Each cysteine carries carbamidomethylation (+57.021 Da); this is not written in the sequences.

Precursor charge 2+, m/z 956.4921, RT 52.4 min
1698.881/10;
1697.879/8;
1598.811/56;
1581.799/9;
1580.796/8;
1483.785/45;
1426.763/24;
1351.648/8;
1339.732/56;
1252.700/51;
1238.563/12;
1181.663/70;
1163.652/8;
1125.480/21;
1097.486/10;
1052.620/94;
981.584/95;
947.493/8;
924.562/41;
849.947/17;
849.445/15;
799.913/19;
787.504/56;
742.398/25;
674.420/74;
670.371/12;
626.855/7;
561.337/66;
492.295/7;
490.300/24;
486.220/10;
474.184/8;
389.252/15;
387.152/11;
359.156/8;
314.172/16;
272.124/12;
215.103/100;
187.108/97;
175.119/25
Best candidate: DVVDGSSAEAGHIIATTIR (confidence 0.99)
Modifications: none; Monoisotopic mass: 1910.9698 Da; Bond coverage: 16 of 18; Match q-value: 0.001; Species: Oryza sativa; Order taken from the database: D1-V2, T17-I18
Peaks accounted for: 215.103 -> b2+; 187.108 -> a2+; 981.584 -> y9+; 1052.620 -> y10+; 674.420 -> y6+; 1181.663 -> y11+; 561.337 -> y5+; 1339.732 -> y13+; 787.504 -> y7+; 1598.811 -> y16+; 1252.700 -> y12+; 1483.785 -> y15+; 924.562 -> y8+; 742.398 -> y15++; 175.119 -> y1+; 490.300 -> y4+; 1426.763 -> y14+; 1125.480 -> b12+; 799.913 -> y16++; 849.947 -> y17++ isotope; 314.172 -> b3+; 389.252 -> y3+; 849.445 -> y17++; 272.124 -> internal VDG; 670.371 -> y13++; 1238.563 -> b13+; 1097.486 -> a12+; 486.220 -> b5+; 1698.881 -> y17+ isotope; 1581.799 -> y16-NH3+; 1580.796 -> y16-H2O+; 359.156 -> internal VDGS; 1697.879 -> y17+; 1163.652 -> y11-H2O+; 947.493 -> p-H2O++; 1351.648 -> b14+; 626.855 -> y12++

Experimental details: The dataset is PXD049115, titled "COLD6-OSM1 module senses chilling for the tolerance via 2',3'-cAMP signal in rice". Derived from Oryza sativa. The sample: material: seedling; genotype: COLD6ind-GFP transgenic; treatment: chilling 4 °C; time: 1 h chilling, three-leaf stage; extract: anti-GFP co-immunoprecipitation. Protease used: trypsin. The spectra come from Orbitrap Fusion Lumos, and fragmentation was by HCD.